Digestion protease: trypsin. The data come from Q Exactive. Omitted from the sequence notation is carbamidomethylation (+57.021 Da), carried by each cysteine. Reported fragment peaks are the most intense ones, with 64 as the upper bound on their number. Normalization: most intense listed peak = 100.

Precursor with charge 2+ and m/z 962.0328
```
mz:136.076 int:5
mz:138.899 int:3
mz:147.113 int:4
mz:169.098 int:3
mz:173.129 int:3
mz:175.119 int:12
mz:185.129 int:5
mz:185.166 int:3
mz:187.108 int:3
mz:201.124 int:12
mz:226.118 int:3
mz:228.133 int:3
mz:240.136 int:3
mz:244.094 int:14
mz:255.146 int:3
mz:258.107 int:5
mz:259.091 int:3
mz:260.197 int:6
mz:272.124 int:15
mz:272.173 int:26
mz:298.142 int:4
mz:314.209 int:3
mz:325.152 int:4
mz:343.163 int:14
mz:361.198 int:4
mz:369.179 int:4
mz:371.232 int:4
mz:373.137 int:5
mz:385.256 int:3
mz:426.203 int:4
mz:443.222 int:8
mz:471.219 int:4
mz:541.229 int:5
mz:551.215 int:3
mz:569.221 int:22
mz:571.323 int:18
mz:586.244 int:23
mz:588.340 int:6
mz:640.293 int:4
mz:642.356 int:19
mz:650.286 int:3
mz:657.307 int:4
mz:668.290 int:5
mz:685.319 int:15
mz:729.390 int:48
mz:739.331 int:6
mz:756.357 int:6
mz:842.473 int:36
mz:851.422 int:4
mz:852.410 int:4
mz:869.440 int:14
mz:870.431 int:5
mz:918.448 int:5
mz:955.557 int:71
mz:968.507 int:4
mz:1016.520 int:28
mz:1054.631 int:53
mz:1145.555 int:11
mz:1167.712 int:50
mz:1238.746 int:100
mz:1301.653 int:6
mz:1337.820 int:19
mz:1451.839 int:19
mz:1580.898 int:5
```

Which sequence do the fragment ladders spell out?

The precursor sits at m/z 962.0328 with charge 2+, so the neutral mass is 1922.051 Da.

y series read C-terminus first; origin at water plus a proton (19.018):
y1 175.119: +156.101 = R
y2 272.173: +97.054 = P
y3 385.256: +113.083 = L/I
y(n) 571.323: +186.067 = a gap that may be W, or A + D, or E + G (this step gives no order)
y(n) 642.356: +71.033 = A
y(n) 729.390: +87.034 = S
y(n) 842.473: +113.083 = L/I
y(n) 955.557: +113.084 = L/I
y(n) 1054.631: +99.074 = V
y(n) 1167.712: +113.081 = L/I
y(n) 1238.746: +71.034 = A
y(n) 1337.820: +99.074 = V
y(n) 1580.898: +243.078 = a gap that may be D + Q, or E + N (this step gives no order)
Interval from the last y ion to the full peptide (MH+): 342.16 = an open gap

Reading from the N-terminal end, the b series starts at a proton (1.007):
b(n) 272.124: +271.117 = a gap that may be D + R (this step gives no order)
b(n) 343.163: +71.039 = A
b(n) 586.244: +243.081 = a gap that may be D + Q, or E + N, or G + W (this step gives no order)
b(n) 685.319: +99.075 = V
b(n) 756.357: +71.038 = A
b(n) 869.440: +113.083 = L/I
b(n) 968.507: +99.067 = V

Reading, N- to C-terminus: [gap 271.117]A[gap 243.081]VALVLLSA[gap 186.067]LPR (unresolved stretches are given as masses). I and L are not distinguished.

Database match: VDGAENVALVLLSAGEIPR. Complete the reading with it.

271.117 Da is VDG, whose residues add up to 271.117.
243.081 Da is EN, whose residues add up to 243.086.
186.067 Da is GE, whose residues add up to 186.064.
The peptide's calculated mass is 1922.047 Da.

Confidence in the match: confident
What each peak is: 175.119 [y(1)], 272.173 [y(2)], 385.256 [y(3)], 571.323 [y(5)], 642.356 [y(6)], 729.390 [y(7)], 842.473 [y(8)], 955.557 [y(9)], 1054.631 [y(10)], 1167.712 [y(11)], 1238.746 [y(12)], 1337.820 [y(13)], 1580.898 [y(15)], 272.124 [b(3)], 343.163 [b(4)], 586.244 [b(6)], 685.319 [b(7)], 756.357 [b(8)], 869.440 [b(9)], 968.507 [b(10)], 255.146 [y(2)-17], 325.152 [b(4)-18], 569.221 [b(6)-17], 668.290 [b(7)-17], 739.331 [b(8)-17], 851.422 [b(9)-18], 852.410 [b(9)-17], 187.108 [a(2)], 173.129 [internal LS-28], 185.129 [internal AL], 201.124 [internal LS], 244.094 [internal EN], 258.107 [internal GAE], 314.209 [internal LLS], 373.137 [internal DGAE]